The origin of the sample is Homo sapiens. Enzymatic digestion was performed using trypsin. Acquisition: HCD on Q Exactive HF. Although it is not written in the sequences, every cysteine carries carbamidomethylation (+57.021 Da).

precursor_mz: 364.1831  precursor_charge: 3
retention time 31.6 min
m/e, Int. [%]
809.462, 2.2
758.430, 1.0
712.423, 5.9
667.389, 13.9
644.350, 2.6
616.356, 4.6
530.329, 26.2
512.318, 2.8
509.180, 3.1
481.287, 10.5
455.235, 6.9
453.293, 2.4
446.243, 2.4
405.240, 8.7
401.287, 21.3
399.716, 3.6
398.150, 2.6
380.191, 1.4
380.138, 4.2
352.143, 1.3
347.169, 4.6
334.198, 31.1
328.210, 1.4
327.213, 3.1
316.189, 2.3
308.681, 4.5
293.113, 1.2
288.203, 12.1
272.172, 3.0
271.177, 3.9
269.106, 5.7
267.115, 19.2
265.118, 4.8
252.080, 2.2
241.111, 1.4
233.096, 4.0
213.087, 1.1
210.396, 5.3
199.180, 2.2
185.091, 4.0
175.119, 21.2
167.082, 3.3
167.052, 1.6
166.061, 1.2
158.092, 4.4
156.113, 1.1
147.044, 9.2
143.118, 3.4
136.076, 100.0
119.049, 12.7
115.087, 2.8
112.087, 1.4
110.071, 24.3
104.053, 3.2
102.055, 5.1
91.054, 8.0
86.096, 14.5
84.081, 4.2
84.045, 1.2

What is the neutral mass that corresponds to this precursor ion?
1089.527 Da [(m/z − 1.00728) × 3].

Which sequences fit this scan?
YEMHELLR (prob. 0.99)

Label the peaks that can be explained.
{"imm E-H2O": 84.045, "imm L/I": 86.096, "imm E": 102.055, "imm M": 104.053, "imm H": 110.071, "imm R-NH3": 112.087, "imm Y": 136.076, "y1-NH3": 158.092, "y1": 175.119, "MH-CO internal": 241.111, "a2": 265.118, "MH internal": 269.106, "y2-NH3": 271.177, "y2": 288.203, "b2": 293.113, "y5 2+": 334.198, "EMH-H2O internal": 380.138, "HEL internal": 380.191, "EMH internal": 398.150, "y6 2+": 399.716, "y3": 401.287, "y7-H2O 2+": 455.235, "y4-H2O": 512.318, "y4": 530.329, "y5": 667.389}

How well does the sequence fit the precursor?
The mass error is -0.2 ppm, as the calculated m/z is 364.1832.

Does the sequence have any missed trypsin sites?
Zero.

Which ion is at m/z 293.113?
That peak, m/z 293.113, is b2: the first 2 residues (YE), charge 1+.